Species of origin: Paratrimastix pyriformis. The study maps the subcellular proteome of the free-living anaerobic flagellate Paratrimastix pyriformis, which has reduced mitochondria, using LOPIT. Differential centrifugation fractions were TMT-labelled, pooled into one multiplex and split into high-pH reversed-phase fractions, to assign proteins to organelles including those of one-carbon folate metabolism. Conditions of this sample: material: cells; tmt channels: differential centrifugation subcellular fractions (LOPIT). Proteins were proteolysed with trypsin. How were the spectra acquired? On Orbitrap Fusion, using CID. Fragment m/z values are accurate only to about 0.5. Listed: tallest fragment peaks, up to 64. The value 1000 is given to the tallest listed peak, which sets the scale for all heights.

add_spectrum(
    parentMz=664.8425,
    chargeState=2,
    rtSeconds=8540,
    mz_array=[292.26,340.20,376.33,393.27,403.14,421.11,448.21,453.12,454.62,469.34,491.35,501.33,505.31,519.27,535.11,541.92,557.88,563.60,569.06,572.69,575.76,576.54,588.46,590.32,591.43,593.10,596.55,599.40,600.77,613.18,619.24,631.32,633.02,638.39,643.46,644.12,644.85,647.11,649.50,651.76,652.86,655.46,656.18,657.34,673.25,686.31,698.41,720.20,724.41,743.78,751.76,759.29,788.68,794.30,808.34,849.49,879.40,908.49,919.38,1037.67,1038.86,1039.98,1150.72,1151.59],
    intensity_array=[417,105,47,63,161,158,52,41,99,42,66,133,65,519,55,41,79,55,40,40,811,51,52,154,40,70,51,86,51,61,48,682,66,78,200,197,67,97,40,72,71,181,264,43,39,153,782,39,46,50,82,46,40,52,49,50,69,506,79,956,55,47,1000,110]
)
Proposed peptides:
* (+229.16)-FASYPIELC(+57.02), probability 99%
Modifications: a TMT 6/10/11-plex tag on the N-terminus and carbamidomethylation on C9; Precursor error: +1.5 ppm; Source protein: HECT E3 ubiquitin ligase (PAPYR_11101, A0ABQ8U8Q8); Organism: Paratrimastix pyriformis; Neutral mass: 1327.670 Da; Peptide ends: one end was not made by the enzyme
Peak identities:
b8: 1150.72
b7: 1037.67
b4: 698.41
y5: 631.32
b6: 908.49
y2: 292.26
parent-H2O²⁺: 656.18
y3-H2O: 403.14
y3: 421.11
b8 iso1: 1151.59
b7 iso1: 1038.86
b2: 448.21
y6: 794.30